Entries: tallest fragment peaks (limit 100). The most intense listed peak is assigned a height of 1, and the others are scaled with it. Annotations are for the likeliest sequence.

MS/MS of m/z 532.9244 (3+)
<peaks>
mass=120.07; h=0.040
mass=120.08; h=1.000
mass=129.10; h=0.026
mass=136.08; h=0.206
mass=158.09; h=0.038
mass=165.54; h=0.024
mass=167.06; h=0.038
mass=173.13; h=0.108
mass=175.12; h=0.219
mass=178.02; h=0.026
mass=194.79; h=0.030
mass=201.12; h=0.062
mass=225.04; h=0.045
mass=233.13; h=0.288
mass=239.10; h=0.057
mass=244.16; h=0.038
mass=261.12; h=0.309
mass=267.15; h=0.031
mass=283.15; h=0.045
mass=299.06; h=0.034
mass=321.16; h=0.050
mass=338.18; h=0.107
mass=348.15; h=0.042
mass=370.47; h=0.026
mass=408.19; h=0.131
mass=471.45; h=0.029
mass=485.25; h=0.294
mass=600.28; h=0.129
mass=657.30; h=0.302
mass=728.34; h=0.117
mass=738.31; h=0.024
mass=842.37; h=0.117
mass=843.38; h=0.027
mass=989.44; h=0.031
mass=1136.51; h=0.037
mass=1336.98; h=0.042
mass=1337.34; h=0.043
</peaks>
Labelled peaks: 120.08: imm. F, 136.08: imm. Y, 158.09: y1-NH3, 173.13: a2, 175.12: y1, 201.12: b2, 233.13: internal-PY-CO, 261.12: internal-PY, 321.16: y2-NH3, 338.18: y2, 348.15: internal-SPY, 408.19: internal-PYF, 485.25: y3, 600.28: y4, 657.30: y5, 728.34: y6, 842.37: y7, 989.44: y8, 1136.51: y9
Top candidate: ISPYFFNAGDFYR
Certainty: confident, 99%
Modifications: none
Error: +6.6 ppm
Intensity explained: 85%
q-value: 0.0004
Observed mass: 1595.751 Da

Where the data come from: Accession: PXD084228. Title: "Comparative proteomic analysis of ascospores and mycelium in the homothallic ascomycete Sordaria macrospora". The sample was taken from Sordaria macrospora. Sample details: genotype: wild type; medium: SWG medium. The protein sample was treated with trypsin for digestion. MS instrument: Q Exactive HF | fragmentation: HCD.